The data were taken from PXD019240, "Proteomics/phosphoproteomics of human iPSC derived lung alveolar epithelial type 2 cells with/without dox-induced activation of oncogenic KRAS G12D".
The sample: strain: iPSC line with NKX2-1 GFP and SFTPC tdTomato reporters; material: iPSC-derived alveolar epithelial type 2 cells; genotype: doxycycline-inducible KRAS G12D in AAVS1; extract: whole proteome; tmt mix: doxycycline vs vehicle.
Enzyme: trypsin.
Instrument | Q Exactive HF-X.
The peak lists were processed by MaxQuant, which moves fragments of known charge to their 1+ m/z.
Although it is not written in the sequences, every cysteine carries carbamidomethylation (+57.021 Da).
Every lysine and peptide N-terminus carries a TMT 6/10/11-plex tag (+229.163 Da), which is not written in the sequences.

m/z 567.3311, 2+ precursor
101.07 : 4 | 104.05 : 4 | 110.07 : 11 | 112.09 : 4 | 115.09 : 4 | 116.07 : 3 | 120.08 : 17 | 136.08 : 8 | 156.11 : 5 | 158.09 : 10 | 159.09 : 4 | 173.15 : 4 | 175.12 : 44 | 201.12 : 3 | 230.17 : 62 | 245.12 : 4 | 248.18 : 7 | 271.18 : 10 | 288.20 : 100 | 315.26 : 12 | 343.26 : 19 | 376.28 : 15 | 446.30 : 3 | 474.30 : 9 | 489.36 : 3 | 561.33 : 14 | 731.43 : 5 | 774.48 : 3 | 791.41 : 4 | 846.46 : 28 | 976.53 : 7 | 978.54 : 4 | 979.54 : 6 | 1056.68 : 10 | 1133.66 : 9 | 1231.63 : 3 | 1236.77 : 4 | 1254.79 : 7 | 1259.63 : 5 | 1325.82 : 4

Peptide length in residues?
Peptide length = 8 residues.

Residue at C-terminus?
That is arginine (R).

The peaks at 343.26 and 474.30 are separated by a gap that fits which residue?
The peaks are 131.04 apart, matching methionine (M) with residue mass 131.04.

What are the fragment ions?
mz,ion
288.20,y2
230.17,intact tag
175.12,y1
846.46,b6
343.26,b1
561.33,b3
315.26,a1
158.09,y1-NH3
271.18,y2-NH3
1133.66,precursor
474.30,b2
731.43,b5
104.05,imm(M)
112.09,imm(R-NH3)
791.41,y7
201.12,internal SL
446.30,a2

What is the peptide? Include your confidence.
LMSLGDIR (0.98)

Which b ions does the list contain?
b1, b2, b3, b5 and b6.